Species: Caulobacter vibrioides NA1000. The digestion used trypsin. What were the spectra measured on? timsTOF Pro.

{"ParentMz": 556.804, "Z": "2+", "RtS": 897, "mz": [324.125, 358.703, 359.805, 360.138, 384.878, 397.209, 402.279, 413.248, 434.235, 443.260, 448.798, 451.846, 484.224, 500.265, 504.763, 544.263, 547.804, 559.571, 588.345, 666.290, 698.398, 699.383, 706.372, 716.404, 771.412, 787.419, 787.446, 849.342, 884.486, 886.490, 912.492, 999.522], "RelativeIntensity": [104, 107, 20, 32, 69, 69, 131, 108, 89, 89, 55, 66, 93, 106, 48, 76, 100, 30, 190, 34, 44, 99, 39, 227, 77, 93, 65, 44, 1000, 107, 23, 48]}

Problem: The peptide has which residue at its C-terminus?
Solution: Arginine, i.e. R.

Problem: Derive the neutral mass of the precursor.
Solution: The value is 1111.593 Da, the product of (m/z − 1.00728) and 2.

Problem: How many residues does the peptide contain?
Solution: The peptide has 10 residues.

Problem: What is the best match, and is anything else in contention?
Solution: LDPAQADKVR (prob. 0.99)

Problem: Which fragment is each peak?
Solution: 358.70 is y6^2, 397.21 is b4, 402.28 is y3, 434.24 is y8-NH3^2, 500.27 is y9^2, 547.80 is p-H2O^2, 588.35 is y5, 698.40 is y6-H2O, 699.38 is y6-NH3, 716.40 is y6, 787.45 is y7, 884.49 is y8, 999.52 is y9